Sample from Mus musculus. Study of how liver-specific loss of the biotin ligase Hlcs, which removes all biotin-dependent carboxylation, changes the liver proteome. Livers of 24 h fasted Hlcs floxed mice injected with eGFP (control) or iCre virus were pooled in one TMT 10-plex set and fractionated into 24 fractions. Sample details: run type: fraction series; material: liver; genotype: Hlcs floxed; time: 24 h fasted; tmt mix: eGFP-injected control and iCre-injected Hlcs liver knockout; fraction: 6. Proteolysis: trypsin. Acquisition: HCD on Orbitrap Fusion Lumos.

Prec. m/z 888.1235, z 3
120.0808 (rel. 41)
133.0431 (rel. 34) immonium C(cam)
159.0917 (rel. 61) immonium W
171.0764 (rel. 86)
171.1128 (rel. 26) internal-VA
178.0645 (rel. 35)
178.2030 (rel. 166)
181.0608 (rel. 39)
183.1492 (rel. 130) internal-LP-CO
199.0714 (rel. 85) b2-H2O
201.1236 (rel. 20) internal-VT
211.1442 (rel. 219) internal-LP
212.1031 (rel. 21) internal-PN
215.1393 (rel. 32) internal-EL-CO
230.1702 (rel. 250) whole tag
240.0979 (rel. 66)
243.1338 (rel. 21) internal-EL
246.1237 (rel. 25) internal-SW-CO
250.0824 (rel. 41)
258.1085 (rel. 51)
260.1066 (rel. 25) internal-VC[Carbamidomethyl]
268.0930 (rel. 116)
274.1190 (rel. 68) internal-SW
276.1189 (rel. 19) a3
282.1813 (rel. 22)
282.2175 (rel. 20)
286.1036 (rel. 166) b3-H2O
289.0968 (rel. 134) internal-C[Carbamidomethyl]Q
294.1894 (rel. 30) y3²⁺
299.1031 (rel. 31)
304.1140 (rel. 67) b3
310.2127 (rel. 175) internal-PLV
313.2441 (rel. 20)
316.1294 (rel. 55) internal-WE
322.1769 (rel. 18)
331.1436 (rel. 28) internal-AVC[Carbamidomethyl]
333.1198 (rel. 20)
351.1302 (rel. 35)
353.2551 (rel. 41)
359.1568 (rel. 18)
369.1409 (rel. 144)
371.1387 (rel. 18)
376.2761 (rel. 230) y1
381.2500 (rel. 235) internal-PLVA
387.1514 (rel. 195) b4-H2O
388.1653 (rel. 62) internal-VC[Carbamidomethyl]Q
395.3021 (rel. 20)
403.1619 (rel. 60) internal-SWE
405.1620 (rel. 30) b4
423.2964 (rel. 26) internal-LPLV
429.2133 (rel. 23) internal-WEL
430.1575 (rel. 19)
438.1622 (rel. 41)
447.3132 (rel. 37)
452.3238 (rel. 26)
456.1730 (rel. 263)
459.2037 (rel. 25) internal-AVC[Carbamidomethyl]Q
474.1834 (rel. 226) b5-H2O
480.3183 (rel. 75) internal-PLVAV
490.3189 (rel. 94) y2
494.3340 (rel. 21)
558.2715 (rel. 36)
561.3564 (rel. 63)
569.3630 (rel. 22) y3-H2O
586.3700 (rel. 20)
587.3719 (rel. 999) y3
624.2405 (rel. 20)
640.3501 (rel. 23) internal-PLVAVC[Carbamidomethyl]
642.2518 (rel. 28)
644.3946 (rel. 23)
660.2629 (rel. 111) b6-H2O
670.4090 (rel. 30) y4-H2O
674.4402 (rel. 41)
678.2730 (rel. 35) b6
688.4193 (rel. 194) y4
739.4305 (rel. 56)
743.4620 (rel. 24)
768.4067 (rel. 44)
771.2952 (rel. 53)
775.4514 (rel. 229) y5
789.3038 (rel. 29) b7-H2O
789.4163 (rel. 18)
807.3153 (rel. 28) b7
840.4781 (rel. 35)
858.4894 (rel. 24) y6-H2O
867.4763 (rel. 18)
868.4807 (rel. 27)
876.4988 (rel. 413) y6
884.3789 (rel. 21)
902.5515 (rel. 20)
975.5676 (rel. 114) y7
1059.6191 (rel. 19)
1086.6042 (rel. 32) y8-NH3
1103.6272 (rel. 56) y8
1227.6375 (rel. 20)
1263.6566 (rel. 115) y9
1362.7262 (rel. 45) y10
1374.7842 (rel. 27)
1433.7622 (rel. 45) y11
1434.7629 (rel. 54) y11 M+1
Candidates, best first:
* [Acetyl]-SSSTSWELPLVAVC[Carbamidomethyl]QVTSTPNK[TMT6plex] (confident, 99%)
Mods: acetylation on the N-terminus, carbamidomethylation on C14 and a TMT 6/10/11-plex tag on K22 | Calculated mass: 2661.3523 Da | Mass error: -1.4 ppm | Bond coverage: 15 of 21 | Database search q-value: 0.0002 | Protein match: Deaminated glutathione amidase (Nit1, Q8VDK1) | Location: 35-56 | Protein's organism: Mus musculus | Order not fixed by the main ion series: S1-S3, S5-W6, L8-V11